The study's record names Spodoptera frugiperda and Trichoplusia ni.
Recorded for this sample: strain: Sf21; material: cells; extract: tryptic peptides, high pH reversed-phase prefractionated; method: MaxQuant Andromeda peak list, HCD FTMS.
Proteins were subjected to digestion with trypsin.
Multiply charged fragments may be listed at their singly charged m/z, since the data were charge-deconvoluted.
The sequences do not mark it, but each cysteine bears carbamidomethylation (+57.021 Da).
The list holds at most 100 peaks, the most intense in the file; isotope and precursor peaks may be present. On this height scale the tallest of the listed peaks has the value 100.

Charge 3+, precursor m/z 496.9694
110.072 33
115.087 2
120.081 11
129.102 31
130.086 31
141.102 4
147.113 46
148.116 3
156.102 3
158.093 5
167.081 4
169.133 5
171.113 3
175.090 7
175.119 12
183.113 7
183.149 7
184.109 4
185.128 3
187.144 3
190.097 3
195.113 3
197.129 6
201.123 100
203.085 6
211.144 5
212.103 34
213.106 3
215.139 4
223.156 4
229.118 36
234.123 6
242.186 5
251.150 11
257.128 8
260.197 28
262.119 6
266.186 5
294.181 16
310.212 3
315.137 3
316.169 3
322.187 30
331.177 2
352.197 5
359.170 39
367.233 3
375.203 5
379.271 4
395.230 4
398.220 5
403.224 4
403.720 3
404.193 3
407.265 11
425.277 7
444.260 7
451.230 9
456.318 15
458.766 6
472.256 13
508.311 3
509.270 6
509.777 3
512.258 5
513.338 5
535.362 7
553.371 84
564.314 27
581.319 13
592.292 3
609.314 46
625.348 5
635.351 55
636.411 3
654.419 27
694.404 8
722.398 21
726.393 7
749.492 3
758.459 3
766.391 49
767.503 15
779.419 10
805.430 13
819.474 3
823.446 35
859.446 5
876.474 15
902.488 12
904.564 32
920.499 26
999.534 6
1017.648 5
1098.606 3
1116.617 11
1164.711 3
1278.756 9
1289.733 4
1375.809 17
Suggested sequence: IPNFLHLTPPVIK
Posterior probability: 99%
Other contenders: none found
Chemical formula: C73H117N17O16 | Monoisotopic mass: 1487.8864 Da | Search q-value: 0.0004
Peaks accounted for:
110.07,imm H
120.08,imm F
129.10,y1-H2O
130.09,y1-NH3
147.11,y1
148.12,y1 13C
183.15,a2
211.14,b2
242.19,y2-H2O
260.20,y2
294.18,int. PPV
310.21,int. PVI
352.20,int. HLT
359.17,int. PNF
375.20,int. NFL
395.23,int. TPPV
398.22,int. FLH
407.27,int. PPVI
444.26,a4
456.32,y4
472.26,b4
512.26,int. NFLH
553.37,y5
609.31,int. PNFLH
636.41,y6-H2O
654.42,y6
694.40,a6
722.40,b6
749.49,y7-H2O
767.50,y7
904.56,y8
1017.65,y9
1164.71,y10
1278.76,y11
1375.81,y12